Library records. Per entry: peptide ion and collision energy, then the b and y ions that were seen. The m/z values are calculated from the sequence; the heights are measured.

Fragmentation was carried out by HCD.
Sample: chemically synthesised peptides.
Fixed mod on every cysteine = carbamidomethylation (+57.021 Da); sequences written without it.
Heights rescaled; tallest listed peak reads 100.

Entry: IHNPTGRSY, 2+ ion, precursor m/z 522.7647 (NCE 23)
251.15;77 (b2)
365.19;40 (b3)
388.71;1 (b7^2+)
432.23;1 (b8^2+)
466.22;38 (y8^2+)
583.28;1 (y5)
680.34;68 (y6)
794.38;100 (y7)

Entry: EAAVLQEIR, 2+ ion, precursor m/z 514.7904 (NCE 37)
175.12;17 (y1)
201.09;22 (b2)
272.12;17 (b3)
288.20;30 (y2)
329.70;2 (y5^2+)
371.19;9 (b4)
417.25;15 (y3)
484.28;2 (b5)
545.30;46 (y4)
658.39;100 (y5)
757.46;28 (y6)
828.49;32 (y7)
899.53;3 (y8)

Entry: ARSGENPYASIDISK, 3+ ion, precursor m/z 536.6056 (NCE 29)
147.11;3 (y1)
234.14;9 (y2)
308.15;9 (b6^2+)
347.23;6 (y3)
356.67;26 (b7^2+)
438.20;5 (b8^2+)
462.26;8 (y4)
473.72;4 (b9^2+)
497.27;21 (y9^2+)
501.24;10 (b5)
575.34;7 (y5)
615.28;100 (b6)
662.37;29 (y6)
731.35;2 (b14^2+)
733.41;67 (y7)
875.40;4 (b8)
896.47;13 (y8)
993.53;4 (y9)

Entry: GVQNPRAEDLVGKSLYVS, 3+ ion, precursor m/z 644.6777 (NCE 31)
106.05;100 (y1)
157.10;67 (b2)
205.12;69 (y2)
285.16;58 (b3)
368.18;6 (y3)
399.20;23 (b4)
484.23;10 (b9^2+)
540.78;21 (b10^2+)
590.31;8 (b11^2+)
618.82;6 (b12^2+)
652.35;12 (b6)
682.87;8 (b13^2+)
696.39;19 (y6)
718.89;6 (y13^2+)
723.39;12 (b7)
726.38;27 (b14^2+)
753.41;71 (y7)
767.42;40 (y14^2+)
782.93;37 (b15^2+)
824.44;42 (y15^2+)
852.48;37 (y8)
864.46;40 (b16^2+)
888.47;38 (y16^2+)
913.99;6 (b17^2+)
965.57;4 (y9)
967.46;75 (b9)
1080.54;71 (b10)
1179.61;75 (b11)
1236.63;27 (b12)
1364.73;8 (b13)

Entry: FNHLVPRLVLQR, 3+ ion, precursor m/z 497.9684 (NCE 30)
175.12;8 (y1)
262.12;9 (b2)
303.18;1 (y2)
399.18;15 (b3)
416.26;4 (y3)
441.29;23 (y7^2+)
490.82;49 (y8^2+)
512.26;3 (b4)
515.33;4 (y4)
547.36;100 (y9^2+)
611.33;3 (b5)
615.89;83 (y10^2+)
628.41;6 (y5)
672.91;16 (y11^2+)

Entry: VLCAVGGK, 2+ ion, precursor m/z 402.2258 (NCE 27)
147.11;2 (y1)
204.13;3 (y2)
213.16;17 (b2)
261.16;20 (y3)
296.15;6 (y6^2+)
352.69;9 (y7^2+)
360.22;13 (y4)
373.19;3 (b3)
431.26;19 (y5)
444.23;1 (b4)
591.29;100 (y6)
704.38;30 (y7)

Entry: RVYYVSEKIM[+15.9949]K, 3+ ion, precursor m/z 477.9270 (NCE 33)
147.11;4 (y1)
256.18;7 (b2)
268.17;1 (y4^2+)
294.15;12 (y2)
376.20;5 (y6^2+)
407.23;12 (y3)
419.24;61 (b3)
535.33;9 (y4)
569.82;3 (b9^2+)
582.30;100 (b4)
664.37;7 (y5)
681.37;17 (b5)
751.40;28 (y6)
768.40;5 (b6)
850.47;4 (y7)
897.45;7 (b7)
1025.54;2 (b8)

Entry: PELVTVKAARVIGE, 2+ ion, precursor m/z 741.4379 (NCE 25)
227.10;50 (b2)
340.19;75 (b3)
439.26;50 (b4)
628.39;75 (y12^2+)
639.40;100 (b12^2+)
715.41;50 (y7)
843.50;75 (y8)
1043.62;75 (y10)

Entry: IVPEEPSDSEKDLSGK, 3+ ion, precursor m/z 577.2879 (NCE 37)
147.11;21 (y1)
204.13;29 (y2)
213.16;34 (b2)
291.17;36 (y3)
324.19;5 (y6^2+)
404.25;30 (y4)
432.23;17 (y8^2+)
489.74;5 (y9^2+)
519.28;33 (y5)
533.26;14 (y10^2+)
581.78;100 (y11^2+)
646.30;9 (y12^2+)
647.37;28 (y6)
710.83;8 (y13^2+)
776.41;11 (y7)
863.45;26 (y8)
978.47;11 (y9)
1065.51;24 (y10)
1162.56;61 (y11)
1291.60;7 (y12)
1420.64;3 (y13)

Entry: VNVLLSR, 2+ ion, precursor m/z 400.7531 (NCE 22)
175.12;3 (y1)
214.12;100 (b2)
262.15;16 (y2)
294.20;3 (y5^2+)
313.19;30 (b3)
351.22;3 (y6^2+)
375.24;79 (y3)
426.27;4 (b4)
488.32;92 (y4)
587.39;95 (y5)
701.43;37 (y6)